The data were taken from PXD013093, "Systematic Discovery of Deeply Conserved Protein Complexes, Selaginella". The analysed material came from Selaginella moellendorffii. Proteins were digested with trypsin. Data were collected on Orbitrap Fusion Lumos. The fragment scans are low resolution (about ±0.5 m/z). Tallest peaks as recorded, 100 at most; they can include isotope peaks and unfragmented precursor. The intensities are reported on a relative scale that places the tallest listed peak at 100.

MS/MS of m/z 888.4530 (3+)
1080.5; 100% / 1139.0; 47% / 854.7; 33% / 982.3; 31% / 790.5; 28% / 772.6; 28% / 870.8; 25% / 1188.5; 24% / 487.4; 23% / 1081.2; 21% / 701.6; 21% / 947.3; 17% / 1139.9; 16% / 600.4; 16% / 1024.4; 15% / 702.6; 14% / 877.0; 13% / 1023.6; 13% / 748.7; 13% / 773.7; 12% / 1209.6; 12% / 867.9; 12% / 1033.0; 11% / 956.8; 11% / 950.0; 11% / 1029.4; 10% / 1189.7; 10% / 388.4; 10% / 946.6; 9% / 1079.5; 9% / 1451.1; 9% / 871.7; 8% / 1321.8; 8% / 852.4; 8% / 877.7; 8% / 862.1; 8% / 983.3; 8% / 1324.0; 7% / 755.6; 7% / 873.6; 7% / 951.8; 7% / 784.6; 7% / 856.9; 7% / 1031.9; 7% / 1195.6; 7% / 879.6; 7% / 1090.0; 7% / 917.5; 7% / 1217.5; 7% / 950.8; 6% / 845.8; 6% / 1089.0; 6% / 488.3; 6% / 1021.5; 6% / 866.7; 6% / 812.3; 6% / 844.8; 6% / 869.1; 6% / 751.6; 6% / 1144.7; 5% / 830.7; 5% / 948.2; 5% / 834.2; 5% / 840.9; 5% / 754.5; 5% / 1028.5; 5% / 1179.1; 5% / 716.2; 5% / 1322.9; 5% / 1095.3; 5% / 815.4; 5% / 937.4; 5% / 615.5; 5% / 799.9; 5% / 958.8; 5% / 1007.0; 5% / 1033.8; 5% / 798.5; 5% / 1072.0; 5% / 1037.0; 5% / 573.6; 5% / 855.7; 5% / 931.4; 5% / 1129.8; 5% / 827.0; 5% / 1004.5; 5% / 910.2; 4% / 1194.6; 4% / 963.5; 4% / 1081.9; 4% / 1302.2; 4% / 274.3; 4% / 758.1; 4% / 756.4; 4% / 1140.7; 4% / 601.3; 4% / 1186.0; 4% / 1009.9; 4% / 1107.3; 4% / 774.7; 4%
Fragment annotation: 388.4: y3+, 487.4: y4+, 600.4: y5+, 601.3: y5+ isotope, 701.6: y6+, 748.7: b7+, 755.6: y7-NH3+, 756.4: y7-NH3+ isotope, 772.6: y7+, 773.7: y7+ isotope, 854.7: b15++, 879.6: b8+, 946.6: b17++, 956.8: y9+, 958.8: y17++, 982.3: b18++, 1023.6: b19-H2O++, 1079.5: b10+, 1080.5: b20-H2O++, 1139.0: b21++, 1188.5: b22++, 1321.8: b12+, 1322.9: b12+ isotope
Shortlist:
#1 GGYPLM(+15.99)IMAEEIEQEALATLVVNR (prob. 65%)
#2 GGYPLMIM(+15.99)AEEIEQEALATLVVNR (prob. 30%)
Localization is not certain.
Neutral mass: 2662.337 Da